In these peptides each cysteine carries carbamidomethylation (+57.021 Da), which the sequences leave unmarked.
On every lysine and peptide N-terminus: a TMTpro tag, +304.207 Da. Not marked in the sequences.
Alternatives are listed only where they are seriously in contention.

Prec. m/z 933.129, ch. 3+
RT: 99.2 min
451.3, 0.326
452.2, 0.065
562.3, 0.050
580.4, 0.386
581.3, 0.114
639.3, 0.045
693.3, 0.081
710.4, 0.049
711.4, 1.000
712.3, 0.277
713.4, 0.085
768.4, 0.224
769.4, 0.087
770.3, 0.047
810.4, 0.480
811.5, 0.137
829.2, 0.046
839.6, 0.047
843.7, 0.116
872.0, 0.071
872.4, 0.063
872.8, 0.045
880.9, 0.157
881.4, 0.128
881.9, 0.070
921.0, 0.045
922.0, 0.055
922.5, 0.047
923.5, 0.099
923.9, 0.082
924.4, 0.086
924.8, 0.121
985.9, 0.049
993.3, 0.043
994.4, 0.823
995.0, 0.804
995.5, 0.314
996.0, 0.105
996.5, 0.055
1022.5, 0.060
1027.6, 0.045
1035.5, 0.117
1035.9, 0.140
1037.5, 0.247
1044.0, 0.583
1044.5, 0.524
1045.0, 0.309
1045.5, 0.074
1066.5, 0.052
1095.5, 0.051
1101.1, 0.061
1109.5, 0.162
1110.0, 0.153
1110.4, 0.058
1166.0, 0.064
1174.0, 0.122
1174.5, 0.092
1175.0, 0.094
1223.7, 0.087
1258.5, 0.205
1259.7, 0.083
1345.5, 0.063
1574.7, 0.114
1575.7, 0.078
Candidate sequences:
1. GYNEPDDYSTQWNLVMEK, 0.99
Elemental formula: C112[13C]14H187N25[15N]4O40S; Monoisotopic mass: 2796.3562 Da; Explained intensity: 60%; Bonds covered: 12 of 17; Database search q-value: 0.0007; Residues the ladder does not order: G1-N3, P5-D7, T10-Q11
Peak labels: 711.4 -> y3; 994.4 -> b14++; 1044.0 -> b15++; 810.4 -> y4; 580.4 -> y2; 451.3 -> y1; 712.3 -> y3 13C; 1037.5 -> y6; 768.4 -> b4; 1258.5 -> b8; 1109.5 -> b16++; 880.9 -> b12++; 811.5 -> y4 13C; 1174.0 -> b17++; 1035.5 -> b15-H2O++ or b15-NH3++; 1574.7 -> b11; 581.3 -> y2 13C; 923.5 -> y5; 1223.7 -> y7; 769.4 -> b4 13C; 1259.7 -> b8 13C; 693.3 -> y3-H2O; 1575.7 -> b11 13C; 872.0 -> b12-H2O++; 452.2 -> y1 13C; 1345.5 -> b9; 1095.5 -> b7; 562.3 -> y2-H2O; 639.3 -> b3

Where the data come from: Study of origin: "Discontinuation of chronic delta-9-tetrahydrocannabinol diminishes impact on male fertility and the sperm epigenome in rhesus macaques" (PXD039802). The sample under study is from Macaca mulatta. Recorded for this sample: run type: fraction series; material: seminal fluid; mixed conditions: pre-THC, moderate THC, heavy THC and post-discontinuation samples plus pooled reference. The proteins were cleaved with trypsin. Source instrument: Orbitrap Fusion. Low-resolution MS/MS; allow 0.5 m/z on fragment masses.